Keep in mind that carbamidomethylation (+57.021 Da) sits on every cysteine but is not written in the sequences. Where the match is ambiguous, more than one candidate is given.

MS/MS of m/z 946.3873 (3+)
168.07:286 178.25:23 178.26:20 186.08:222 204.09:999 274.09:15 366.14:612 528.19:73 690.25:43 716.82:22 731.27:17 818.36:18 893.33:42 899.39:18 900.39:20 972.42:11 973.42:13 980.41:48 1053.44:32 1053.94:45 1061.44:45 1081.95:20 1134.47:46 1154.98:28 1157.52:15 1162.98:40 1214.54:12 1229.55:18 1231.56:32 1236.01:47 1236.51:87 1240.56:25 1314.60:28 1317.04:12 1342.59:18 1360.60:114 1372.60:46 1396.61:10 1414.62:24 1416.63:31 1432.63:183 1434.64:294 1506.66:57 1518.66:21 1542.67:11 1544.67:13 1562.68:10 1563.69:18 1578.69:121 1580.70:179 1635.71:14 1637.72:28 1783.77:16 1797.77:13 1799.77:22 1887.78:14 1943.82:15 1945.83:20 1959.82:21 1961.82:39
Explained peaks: none
Sequences that fit: none found
Measured neutral mass: 2836.140 Da

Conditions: Sample species: Homo sapiens. Sample conditions: material: blood plasma IgG; clinical group: healthy control. Digestion of the proteins employed trypsin. Measured on Orbitrap Fusion Lumos (HCD).